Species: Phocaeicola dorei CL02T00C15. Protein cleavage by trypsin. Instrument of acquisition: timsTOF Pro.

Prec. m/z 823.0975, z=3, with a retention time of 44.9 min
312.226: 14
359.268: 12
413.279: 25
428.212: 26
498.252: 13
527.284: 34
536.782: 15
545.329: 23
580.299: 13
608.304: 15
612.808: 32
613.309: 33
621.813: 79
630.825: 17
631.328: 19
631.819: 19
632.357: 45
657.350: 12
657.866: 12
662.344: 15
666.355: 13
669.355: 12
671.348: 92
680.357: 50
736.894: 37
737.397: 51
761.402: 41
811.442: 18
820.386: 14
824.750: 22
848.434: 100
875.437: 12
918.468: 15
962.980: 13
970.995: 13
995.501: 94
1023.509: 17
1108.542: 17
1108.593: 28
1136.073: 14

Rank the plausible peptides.
VVLTDKEGTESTVLFSESGEVLK
Match confidence: almost certain

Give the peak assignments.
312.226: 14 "b3"
359.268: 12 "y3"
413.279: 25 "b4"
428.212: 26 "unknown"
498.252: 13 "y9(2+)"
527.284: 34 "unknown"
536.782: 15 "b10(2+)"
545.329: 23 "y5"
580.299: 13 "b11(2+)"
608.304: 15 "unknown"
612.808: 32 "unknown"
613.309: 33 "unknown"
621.813: 79 "b12-18(2+)"
630.825: 17 "b12(2+)"
631.328: 19 "b12(2+)+i"
631.819: 19 "unknown"
632.357: 45 "y6"
657.350: 12 "unknown"
657.866: 12 "unknown"
662.344: 15 "unknown"
666.355: 13 "unknown"
669.355: 12 "unknown"
671.348: 92 "b13-18(2+)"
680.357: 50 "b13(2+)"
736.894: 37 "b14(2+)"
737.397: 51 "b14(2+)+i"
761.402: 41 "y7"
811.442: 18 "unknown"
820.386: 14 "unknown"
824.750: 22 "unknown"
848.434: 100 "y8"
875.437: 12 "unknown"
918.468: 15 "b17(2+)"
962.980: 13 "unknown"
970.995: 13 "unknown"
995.501: 94 "y9"
1023.509: 17 "unknown"
1108.542: 17 "unknown"
1108.593: 28 "y10"
1136.073: 14 "unknown"

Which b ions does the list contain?
b3, b4, b10, b11, b12, b13, b14 and b17.